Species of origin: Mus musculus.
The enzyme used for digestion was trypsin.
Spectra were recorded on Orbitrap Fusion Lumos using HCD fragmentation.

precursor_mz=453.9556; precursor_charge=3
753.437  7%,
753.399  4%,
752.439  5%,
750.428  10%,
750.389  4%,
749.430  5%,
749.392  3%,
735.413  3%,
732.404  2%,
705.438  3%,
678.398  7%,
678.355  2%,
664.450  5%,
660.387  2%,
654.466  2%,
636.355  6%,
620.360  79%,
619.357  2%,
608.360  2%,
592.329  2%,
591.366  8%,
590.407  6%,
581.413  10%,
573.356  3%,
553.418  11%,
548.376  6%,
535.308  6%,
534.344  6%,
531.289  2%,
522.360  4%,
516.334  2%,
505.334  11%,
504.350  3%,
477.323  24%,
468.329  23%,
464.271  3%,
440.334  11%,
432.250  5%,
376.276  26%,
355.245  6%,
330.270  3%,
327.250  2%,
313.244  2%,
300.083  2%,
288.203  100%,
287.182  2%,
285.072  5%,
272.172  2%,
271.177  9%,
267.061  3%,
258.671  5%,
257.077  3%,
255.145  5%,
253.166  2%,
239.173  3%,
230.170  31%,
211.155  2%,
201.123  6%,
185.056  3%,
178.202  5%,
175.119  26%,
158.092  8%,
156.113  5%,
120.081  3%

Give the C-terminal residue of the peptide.
The residue is lysine (K).

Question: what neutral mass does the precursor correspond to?
Taking the proton mass 1.00728 off the m/z and then multiplying by 3 gives 1358.845 Da.

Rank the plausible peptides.
- RVVLITSGGTK[TMT6plex]: 0.99

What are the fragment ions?
m/z 120.081: b2-NH3++
m/z 230.170: intact tag
m/z 258.671: y3-H2O++
m/z 287.182: y4-H2O++
m/z 327.250: a3
m/z 355.245: b3
m/z 376.276: y1
m/z 440.334: a4
m/z 468.329: b4
m/z 477.323: y2
m/z 516.334: y3-H2O
m/z 534.344: y3
m/z 553.418: a5
m/z 573.356: y4-H2O
m/z 581.413: b5
m/z 591.366: y4
m/z 660.387: y5-H2O
m/z 664.450: b6-H2O
m/z 678.398: y5

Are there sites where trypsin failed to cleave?
1 in total, after R1.